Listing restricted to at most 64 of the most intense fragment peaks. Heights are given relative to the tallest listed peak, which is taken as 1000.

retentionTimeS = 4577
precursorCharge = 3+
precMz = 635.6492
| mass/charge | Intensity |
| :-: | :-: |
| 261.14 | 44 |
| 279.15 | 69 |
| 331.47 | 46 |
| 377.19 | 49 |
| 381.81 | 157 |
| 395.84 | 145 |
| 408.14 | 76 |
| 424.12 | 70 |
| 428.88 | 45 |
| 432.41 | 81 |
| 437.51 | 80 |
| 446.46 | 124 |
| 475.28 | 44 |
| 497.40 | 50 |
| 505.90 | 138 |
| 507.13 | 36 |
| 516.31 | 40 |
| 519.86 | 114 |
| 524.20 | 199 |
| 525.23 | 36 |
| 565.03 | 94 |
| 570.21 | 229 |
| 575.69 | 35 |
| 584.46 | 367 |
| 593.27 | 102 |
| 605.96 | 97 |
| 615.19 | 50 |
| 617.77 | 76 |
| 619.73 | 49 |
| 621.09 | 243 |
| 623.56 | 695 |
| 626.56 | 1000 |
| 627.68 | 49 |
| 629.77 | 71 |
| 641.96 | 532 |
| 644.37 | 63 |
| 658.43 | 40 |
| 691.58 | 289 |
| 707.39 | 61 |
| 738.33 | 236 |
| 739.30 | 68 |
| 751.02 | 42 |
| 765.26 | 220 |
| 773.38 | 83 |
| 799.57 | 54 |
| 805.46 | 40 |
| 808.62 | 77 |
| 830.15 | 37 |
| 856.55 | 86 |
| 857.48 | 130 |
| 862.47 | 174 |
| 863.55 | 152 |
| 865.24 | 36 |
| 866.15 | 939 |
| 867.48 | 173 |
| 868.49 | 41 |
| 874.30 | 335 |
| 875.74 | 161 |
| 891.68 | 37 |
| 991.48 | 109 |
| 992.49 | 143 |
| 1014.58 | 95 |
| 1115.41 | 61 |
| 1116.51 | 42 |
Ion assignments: 866.15 -> b12++ | 641.96 -> b8++ | 584.46 -> b7++ | 691.58 -> b9++ | 738.33 -> y6 | 765.26 -> b10++ | 524.20 -> y4 | 867.48 -> y7 | 395.84 -> b4++ | 446.46 -> b5++ | 519.86 -> b6++ | 1014.58 -> y8 | 773.38 -> b4-NH3 | 808.62 -> b11++ | 739.30 -> y6 isotope | 644.37 -> b3-NH3 | 1115.41 -> y9 | 377.19 -> y3 | 331.47 -> b3++ | 1116.51 -> y9 isotope | 868.49 -> y7 isotope | 516.31 -> b2-NH3 | 891.68 -> b5 | 525.23 -> y4 isotope
Possible identities: {"[+229.1629]-RFQETFEDVFSDR": "very high"}
Modifications: a TMT 6/10/11-plex tag on the N-terminus
Elemental formula: C82[13C]4H126N21[15N]O27
Mass error: -0.5 ppm
Matched intensity: 44%
Bonds covered: 10 of 12
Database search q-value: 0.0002
From protein: Tartrate-resistant acid phosphatase type 5 (ACP5, P13686)
Residues: 85-97
Protein's organism: Homo sapiens

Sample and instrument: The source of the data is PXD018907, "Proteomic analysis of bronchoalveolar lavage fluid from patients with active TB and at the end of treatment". organism=Homo sapiens. Sample details: material: bronchoalveolar lavage fluid supernatant; mixed groups: active TB pretreatment and end of treatment in one TMT set; extract: albumin and IgG depleted, C18 StageTip fractionated peptides; fraction: fraction 3. Proteolysis: trypsin. The fragmentation method was CID, and the measurements were made on Orbitrap Fusion Lumos. MS2 resolution: low (0.5 m/z tolerance).